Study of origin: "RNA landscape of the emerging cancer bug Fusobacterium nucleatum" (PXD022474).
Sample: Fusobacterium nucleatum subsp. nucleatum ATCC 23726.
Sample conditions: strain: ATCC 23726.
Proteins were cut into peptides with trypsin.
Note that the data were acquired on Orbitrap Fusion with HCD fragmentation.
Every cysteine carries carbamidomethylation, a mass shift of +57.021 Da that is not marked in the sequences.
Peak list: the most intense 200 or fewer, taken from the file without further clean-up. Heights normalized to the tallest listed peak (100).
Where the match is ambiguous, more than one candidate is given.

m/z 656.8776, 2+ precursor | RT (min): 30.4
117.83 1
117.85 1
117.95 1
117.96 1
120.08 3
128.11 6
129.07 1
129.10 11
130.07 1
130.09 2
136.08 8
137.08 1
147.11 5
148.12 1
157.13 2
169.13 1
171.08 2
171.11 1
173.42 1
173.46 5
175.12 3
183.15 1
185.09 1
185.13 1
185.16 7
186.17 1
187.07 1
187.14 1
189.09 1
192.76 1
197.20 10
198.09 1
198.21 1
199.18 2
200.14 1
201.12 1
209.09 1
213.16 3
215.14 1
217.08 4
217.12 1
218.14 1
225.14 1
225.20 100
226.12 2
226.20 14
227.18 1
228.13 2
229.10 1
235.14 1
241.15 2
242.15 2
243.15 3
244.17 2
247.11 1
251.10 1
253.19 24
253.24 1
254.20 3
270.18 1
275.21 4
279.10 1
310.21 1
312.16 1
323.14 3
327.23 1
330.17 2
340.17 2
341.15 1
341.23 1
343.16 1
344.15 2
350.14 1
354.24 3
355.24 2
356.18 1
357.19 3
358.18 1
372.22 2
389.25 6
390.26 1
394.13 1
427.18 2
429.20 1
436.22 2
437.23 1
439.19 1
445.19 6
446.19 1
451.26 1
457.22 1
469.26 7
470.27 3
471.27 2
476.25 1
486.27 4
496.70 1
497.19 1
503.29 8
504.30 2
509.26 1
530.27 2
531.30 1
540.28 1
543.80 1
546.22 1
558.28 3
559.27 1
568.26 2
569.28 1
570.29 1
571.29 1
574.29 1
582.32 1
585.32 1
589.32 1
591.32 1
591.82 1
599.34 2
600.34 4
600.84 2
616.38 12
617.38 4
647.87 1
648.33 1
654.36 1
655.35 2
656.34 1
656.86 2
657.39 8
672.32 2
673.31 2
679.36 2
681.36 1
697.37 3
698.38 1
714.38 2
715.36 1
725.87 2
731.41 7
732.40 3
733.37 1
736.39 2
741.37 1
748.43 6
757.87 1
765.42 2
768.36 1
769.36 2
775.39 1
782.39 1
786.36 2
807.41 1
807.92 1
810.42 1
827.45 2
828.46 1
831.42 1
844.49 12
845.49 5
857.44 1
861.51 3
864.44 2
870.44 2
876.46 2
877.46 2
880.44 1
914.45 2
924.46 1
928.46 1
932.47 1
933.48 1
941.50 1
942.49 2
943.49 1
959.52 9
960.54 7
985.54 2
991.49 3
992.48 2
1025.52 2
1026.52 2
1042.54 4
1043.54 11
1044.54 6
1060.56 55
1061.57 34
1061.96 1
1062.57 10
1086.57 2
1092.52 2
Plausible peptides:
1) [+26.0157]-IITDLDLNNKK (confidence 40%)
2) [+26.0157]-LITDLDLNNKK (confidence 40%)
3) anything else (confidence 20%)
Leucine and isoleucine cannot be told apart here.
Measured neutral mass: 1311.741 Da
Fragment ions, assuming the first:
y_1-H2O: 129.10
y_1-NH3: 130.09
y_1: 147.11
y_1 isotope: 148.12
internal IT-CO: 187.14
internal TD-CO: 189.09
internal LN-CO: 200.14
internal IT: 215.14
internal TD: 217.08
a_2: 225.20
a_2 isotope: 226.20
internal LN: 228.13
internal NK: 243.15
b_2: 253.19
b_2 isotope: 254.20
y_2: 275.21
internal ITD-H2O: 312.16
internal ITD: 330.17
internal DLD: 344.15
b_3: 354.24
b_3 isotope: 355.24
internal NNK: 357.19
y_3-NH3: 372.22
y_3: 389.25
y_3 isotope: 390.26
internal TDLD: 445.19
b_4: 469.26
b_4 isotope: 470.27
b_4 2nd isotope: 471.27
y_4-NH3: 486.27
y_4: 503.29
y_4 isotope: 504.30
y_5: 616.38
y_5 isotope: 617.38
precursor-H2O 2+: 647.87
b_6: 697.37
y_6-NH3: 714.38
y_6: 731.41
y_7: 844.49
y_7 isotope: 845.49
y_8-H2O: 941.50
y_8-NH3: 942.49
y_8-NH3 isotope: 943.49
y_8: 959.52
y_9-NH3: 1043.54
y_9-NH3 isotope: 1044.54
y_9: 1060.56
y_9 isotope: 1061.57
y_9 2nd isotope: 1062.57